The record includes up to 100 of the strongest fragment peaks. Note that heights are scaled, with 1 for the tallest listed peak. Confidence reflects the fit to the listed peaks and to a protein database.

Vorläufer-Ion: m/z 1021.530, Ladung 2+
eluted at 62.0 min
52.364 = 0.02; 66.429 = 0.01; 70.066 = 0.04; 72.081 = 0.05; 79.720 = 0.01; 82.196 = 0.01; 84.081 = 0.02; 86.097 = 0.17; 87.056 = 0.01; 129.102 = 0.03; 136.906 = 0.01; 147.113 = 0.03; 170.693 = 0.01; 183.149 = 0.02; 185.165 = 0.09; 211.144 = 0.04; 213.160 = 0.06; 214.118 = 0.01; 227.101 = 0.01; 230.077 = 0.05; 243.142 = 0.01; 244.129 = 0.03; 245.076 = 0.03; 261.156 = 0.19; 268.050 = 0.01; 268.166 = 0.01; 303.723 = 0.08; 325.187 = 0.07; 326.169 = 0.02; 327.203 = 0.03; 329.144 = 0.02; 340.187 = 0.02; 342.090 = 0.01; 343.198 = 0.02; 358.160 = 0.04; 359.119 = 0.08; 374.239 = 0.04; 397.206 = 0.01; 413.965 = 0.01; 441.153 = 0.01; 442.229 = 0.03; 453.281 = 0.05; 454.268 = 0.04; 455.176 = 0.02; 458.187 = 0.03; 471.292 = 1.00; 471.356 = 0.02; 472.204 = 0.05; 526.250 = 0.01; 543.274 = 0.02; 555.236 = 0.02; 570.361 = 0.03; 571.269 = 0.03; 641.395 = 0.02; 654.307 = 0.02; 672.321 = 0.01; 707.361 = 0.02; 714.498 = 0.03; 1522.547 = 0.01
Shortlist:
#1 IVNDELTALMGDEAVPLNK - fairly high, 95%
PTMs: none
Explained intensity: 84%
Cleavages seen: 10 of 18
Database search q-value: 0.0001
Protein: Signal recognition particle protein (ffh, A0ABN9YNE9)
Position in protein: 87-105
Residues the ladder does not order: I1-V2, L6-E13
Peak assignments:
471.292  y4
261.156  y2
86.097  imm. L/I
185.165  a2
359.119  int(NDE)
325.187  int(PLN)
213.160  b2
230.077  int(ND)
72.081  imm. V
472.204  int(NDEL)
453.281  y4-H2O
211.144  int(PL)
358.160  int(DEL)
374.239  y3
454.268  y4-NH3
70.066  imm. P
442.229  b4
129.102  y1-H2O
244.129  y2-NH3
458.187  int(VNDE)
570.361  y5
147.113  y1
571.269  b5
245.076  int(DE)
327.203  b3
183.149  int(PL-CO)
84.081  imm. K-NH3
641.395  y6
329.144  int(VND)
543.274  a5
214.118  int(VN)
397.206  int(EAVP)
268.166  int(AVP)
87.056  imm. N

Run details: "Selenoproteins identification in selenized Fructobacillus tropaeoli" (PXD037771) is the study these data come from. Sample: Fructobacillus tropaeoli. Conditions of this sample: strain: CRL 2034; material: cell-free extract; medium: MRSf; time: 24 h growth; extract: size-exclusion chromatography selenium peak fraction, trypsin digest. Protease: trypsin. Spectra were acquired by HCD fragmentation; the instrument was Q Exactive HF.